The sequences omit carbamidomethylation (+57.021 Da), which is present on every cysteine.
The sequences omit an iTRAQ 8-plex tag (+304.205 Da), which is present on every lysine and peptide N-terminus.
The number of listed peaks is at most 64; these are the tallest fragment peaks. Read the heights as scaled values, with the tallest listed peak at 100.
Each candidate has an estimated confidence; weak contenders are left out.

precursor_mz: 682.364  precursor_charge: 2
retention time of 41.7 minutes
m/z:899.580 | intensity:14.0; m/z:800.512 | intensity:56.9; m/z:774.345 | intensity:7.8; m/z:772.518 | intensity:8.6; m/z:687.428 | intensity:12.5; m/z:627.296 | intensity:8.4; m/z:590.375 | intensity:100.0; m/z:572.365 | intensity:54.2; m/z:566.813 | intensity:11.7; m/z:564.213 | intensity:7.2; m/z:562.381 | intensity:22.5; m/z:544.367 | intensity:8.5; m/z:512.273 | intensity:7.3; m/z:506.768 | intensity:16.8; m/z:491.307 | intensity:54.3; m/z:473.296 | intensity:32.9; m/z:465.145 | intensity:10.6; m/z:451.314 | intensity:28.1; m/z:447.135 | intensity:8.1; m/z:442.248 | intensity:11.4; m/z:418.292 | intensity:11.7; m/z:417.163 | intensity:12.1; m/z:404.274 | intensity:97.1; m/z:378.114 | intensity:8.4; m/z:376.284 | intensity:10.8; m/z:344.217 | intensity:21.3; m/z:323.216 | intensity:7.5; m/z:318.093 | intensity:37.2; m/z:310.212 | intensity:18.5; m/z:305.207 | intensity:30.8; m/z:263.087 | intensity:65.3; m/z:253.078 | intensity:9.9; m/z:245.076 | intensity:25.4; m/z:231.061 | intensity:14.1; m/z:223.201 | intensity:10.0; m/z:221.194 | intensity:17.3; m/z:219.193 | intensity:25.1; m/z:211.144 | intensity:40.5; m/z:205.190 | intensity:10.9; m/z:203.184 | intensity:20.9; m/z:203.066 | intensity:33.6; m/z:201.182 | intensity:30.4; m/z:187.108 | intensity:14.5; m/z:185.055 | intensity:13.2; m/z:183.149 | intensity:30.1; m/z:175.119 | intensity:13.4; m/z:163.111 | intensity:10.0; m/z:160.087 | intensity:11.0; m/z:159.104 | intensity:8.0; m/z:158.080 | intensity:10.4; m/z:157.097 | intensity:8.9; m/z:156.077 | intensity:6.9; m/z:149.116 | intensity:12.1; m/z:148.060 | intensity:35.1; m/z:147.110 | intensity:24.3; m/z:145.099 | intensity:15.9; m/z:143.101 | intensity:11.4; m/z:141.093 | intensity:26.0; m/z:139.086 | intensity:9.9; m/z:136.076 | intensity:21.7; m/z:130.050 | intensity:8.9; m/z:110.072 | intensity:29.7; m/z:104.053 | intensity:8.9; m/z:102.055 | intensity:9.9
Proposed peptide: VSVPIVSDDE
How sure: very high
Modifications: only the fixed ones; Bond coverage: 9 of 9; Neutral mass: 1362.713 Da; Order not shown by the fragments: none
Ions assigned: 102.055: E immonium, 130.050: y1-H2O, 148.060: y1, 183.149: PI-CO internal, 185.055: SD-H2O internal, 187.108: SV internal, 203.066: SD internal, 211.144: PI internal, 231.061: DD internal, 245.076: y2-H2O, 263.087: y2, 310.212: VPI internal, 318.093: SDD internal, 376.284: a1, 378.114: y3, 404.274: b1, 447.135: y4-H2O, 465.145: y4, 473.296: b2-H2O, 491.307: b2, 562.381: a3, 564.213: y5, 572.365: b3-H2O, 590.375: b3, 627.296: PIVSDD internal, 687.428: b4, 772.518: a5, 774.345: y7, 800.512: b5, 899.580: b6

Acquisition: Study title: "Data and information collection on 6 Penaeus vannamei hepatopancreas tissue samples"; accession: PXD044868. Organism: Penaeus vannamei. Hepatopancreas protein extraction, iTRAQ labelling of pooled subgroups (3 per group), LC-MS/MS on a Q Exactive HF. The sample: material: hepatopancreas; treatment: white spot syndrome virus infection; time: 12 h post infection. Enzymatic digestion was performed using trypsin. Acquisition was done on Q Exactive HF.